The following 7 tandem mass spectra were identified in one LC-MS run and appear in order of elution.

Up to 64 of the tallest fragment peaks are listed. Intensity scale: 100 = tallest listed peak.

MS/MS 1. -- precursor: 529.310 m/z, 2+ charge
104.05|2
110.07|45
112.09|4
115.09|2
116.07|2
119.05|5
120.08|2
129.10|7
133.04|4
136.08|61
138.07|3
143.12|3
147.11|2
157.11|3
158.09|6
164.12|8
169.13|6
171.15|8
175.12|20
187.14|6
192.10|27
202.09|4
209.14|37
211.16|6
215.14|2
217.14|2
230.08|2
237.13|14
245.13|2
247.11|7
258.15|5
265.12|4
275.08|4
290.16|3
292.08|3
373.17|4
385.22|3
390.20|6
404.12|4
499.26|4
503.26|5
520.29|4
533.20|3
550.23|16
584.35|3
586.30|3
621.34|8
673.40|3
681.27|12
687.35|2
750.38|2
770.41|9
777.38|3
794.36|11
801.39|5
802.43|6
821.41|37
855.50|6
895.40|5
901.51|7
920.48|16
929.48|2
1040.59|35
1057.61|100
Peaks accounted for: imm R-NH3 = 112.09, y1-H2O = 157.11, y1-NH3 = 158.09, y1 = 175.12, b3 = 385.22, b4 = 499.26, y6 = 673.40, b7 = 770.41, y7 = 802.43, y8 = 901.51, precursor = 1057.61
Peptide candidates: {"RVENITGIR": "90%"}
Probably mixed in: YTLMC[Carbamidomethyl]NEK [z=2] - y1 = 147.11, b2 = 265.12, y3 = 390.20, y4 = 550.23, y5 = 681.27, y6 = 794.36, y7 = 895.40

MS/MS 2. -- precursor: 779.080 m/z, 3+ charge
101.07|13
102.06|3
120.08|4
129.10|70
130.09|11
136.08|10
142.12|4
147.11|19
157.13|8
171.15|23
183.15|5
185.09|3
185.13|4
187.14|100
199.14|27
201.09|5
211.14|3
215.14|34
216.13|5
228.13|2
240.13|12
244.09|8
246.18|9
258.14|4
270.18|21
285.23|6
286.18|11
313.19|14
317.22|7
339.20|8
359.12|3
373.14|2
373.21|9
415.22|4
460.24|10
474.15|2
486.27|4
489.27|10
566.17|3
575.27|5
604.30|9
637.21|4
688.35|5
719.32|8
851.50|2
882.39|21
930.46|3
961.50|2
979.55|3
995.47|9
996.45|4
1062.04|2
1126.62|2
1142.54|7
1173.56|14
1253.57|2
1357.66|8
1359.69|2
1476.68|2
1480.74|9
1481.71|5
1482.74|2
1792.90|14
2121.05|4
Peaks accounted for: imm Q = 101.07, imm E = 102.06, imm F = 120.08, y1-H2O = 129.10, y1-NH3 = 130.09, imm Y = 136.08, y1 = 147.11, int(IA-CO) = 157.13, int(PL-CO) = 183.15, int(PS) = 185.09, int(IA) = 185.13, a2 = 187.14, int(AE) = 201.09, int(PL) = 211.14, b2 = 215.14, int(SK) = 216.13, int(EK-H2O) = 240.13, int(GDA) = 244.09, y2 = 246.18, int(EK) = 258.14, b3 = 286.18, int(KPS) = 313.19, y3 = 317.22, int(PLQ) = 339.20, int(DGDA) = 359.12, b4 = 415.22, int(PLQF) = 486.27, y5 = 489.27, y6 = 604.30, y7 = 719.32, y8 = 882.39, y9 = 995.47, y10 = 1142.54, y11-NH3 = 1253.57, y13 = 1480.74, y16 = 1792.90
Peptide candidates: {"TIAEKPSKPLQFIYDDGDAVK": "99%"}
Probably mixed in: VVAINEELLDSPEK [z=2] - b2 = 199.14, b3 = 270.18, y3 = 373.21, y4 = 460.24, y5 = 575.27, y6 = 688.35, y10 = 1173.56

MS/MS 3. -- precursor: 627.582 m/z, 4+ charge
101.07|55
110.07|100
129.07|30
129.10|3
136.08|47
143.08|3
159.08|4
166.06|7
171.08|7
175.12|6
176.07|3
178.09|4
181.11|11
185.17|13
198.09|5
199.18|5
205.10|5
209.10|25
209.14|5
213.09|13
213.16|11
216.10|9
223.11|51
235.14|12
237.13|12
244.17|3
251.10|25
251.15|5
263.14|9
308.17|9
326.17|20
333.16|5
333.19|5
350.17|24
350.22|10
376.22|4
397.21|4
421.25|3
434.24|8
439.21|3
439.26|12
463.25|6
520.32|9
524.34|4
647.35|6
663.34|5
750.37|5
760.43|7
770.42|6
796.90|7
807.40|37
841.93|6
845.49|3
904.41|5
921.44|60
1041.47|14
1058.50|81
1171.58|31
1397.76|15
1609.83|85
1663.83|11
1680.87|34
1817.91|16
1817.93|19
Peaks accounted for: a2 = 101.07, imm H = 110.07, b2 = 129.07, imm Y = 136.08, int(AS) = 159.08, y1 = 175.12, int(HA-CO) = 181.11, int(VL-CO) = 185.17, b3-H2O = 198.09, int(HA) = 209.10, int(VH-CO) = 209.14, int(PD) = 213.09, int(VL) = 213.16, b3 = 216.10, int(SY-CO) = 223.11, int(YV-CO) = 235.14, int(VH) = 237.13, int(SY) = 251.10, int(LH) = 251.15, int(YV) = 263.14, int(VHA) = 308.17, int(PDL) = 326.17, y3 = 333.19, int(SYV) = 350.17, int(LVH) = 350.22, int(YVL) = 376.22, int(APDL) = 397.21, y4 = 434.24, int(PDLL) = 439.26, int(SYVL) = 463.25, y6 = 663.34, y7 = 750.37, y15-NH3++ = 796.90, y8 = 807.40, y9-NH3 = 904.41, y9 = 921.44, y10-NH3 = 1041.47, y10 = 1058.50, y11 = 1171.58, y13 = 1397.76, y15 = 1609.83, y16-NH3 = 1663.83, y16 = 1680.87, y17 = 1817.93
Peptide candidates: {"GASYVLVHAPDLLLHNGSTQTGTR": "99%"}

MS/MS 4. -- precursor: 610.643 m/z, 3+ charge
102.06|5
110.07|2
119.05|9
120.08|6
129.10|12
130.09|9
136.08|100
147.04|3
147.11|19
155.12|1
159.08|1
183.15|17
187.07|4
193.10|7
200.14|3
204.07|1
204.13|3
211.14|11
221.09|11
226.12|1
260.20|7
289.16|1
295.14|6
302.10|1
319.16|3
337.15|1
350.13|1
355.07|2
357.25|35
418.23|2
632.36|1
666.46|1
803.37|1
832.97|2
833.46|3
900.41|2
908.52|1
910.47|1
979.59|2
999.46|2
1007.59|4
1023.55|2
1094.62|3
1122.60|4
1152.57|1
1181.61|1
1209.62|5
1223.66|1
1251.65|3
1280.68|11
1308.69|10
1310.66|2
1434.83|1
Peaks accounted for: imm F = 120.08, y1-H2O = 129.10, y1-NH3 = 130.09, y1 = 147.11, b2 = 200.14, y2 = 204.13, y3 = 319.16, y4 = 418.23, y6 = 632.36, b8-H2O = 803.37, y8 = 910.47
Peptide candidates: {"AKFDGSNTVMFTIVDGK": "90%"}

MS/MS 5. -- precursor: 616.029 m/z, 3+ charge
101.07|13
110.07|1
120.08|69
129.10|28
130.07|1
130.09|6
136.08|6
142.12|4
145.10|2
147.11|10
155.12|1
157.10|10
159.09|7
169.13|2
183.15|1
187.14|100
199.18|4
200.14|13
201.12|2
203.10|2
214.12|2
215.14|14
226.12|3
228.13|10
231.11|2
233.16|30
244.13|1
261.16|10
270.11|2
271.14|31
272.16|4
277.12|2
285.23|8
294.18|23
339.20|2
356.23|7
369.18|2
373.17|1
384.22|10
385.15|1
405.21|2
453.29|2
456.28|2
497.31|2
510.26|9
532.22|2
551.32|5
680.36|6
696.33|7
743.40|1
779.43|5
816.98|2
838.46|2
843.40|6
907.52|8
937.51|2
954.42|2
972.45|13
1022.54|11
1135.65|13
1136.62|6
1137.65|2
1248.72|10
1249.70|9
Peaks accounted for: imm F = 120.08, y1-H2O = 129.10, y1-NH3 = 130.09, y1 = 147.11, int(GV) = 157.10, a2 = 187.14, int(NI-CO) = 200.14, int(TV) = 201.12, int(VN) = 214.12, b2 = 215.14, int(NI) = 228.13, int(DK) = 244.13, int(GVN) = 271.14, b3 = 272.16, y2 = 294.18, int(LGVN) = 384.22, int(GTVF) = 405.21, int(LDKV) = 456.28, y5 = 551.32, y6 = 680.36, y7 = 779.43, y8 = 907.52, y9 = 1022.54, y11 = 1248.72
Peptide candidates: {"TLGVNIILDKVEGTVFK": "99%"}

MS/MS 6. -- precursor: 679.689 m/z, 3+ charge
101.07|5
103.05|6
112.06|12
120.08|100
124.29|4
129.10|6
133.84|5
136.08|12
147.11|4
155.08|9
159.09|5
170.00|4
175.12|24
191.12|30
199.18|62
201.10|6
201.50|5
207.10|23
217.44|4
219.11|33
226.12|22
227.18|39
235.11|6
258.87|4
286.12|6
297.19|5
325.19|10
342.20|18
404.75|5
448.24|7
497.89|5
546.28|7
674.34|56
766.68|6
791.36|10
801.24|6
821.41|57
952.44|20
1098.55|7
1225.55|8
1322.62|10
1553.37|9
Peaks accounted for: imm Q = 101.07, imm F = 120.08, y1-H2O = 129.10, imm Y = 136.08, y1 = 147.11, a2 = 199.18, b2 = 227.18, int(PMG) = 286.12, int(LLD) = 342.20, y6 = 791.36, y10 = 1225.55, y11 = 1322.62
Peptide candidates: {"IILLDFPMGFVSQEHYK": "90%"}

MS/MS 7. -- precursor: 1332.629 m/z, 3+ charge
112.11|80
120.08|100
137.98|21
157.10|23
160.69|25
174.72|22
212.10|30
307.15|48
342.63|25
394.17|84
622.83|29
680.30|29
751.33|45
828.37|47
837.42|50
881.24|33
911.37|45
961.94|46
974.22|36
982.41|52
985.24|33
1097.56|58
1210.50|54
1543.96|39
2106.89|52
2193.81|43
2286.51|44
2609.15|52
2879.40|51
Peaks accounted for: imm F = 120.08, int(GV) = 157.10, b2 = 212.10, y2 = 307.15, y3 = 394.17, y7 = 751.33, b9 = 837.42, y8 = 911.37, y18++ = 961.94, y9 = 982.41, b11 = 1097.56, y11 = 1210.50
Peptide candidates: {"NPNLGANGVFIFSDC[Carbamidomethyl]AVIPSPSSEQLADIAC[Carbamidomethyl]SAAQSC[Carbamidomethyl]K": "90%"}

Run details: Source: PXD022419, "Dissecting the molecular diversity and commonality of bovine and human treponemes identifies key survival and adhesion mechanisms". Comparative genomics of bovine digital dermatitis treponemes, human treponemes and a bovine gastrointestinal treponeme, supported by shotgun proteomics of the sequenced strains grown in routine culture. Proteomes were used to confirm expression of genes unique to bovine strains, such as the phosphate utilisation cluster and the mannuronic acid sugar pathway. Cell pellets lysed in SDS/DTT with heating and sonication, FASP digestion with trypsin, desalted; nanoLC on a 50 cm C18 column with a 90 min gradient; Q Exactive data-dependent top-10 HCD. Experimental condition: organism: Treponema pedis; material: cell pellet. Enzyme: trypsin. Instrument | Q Exactive.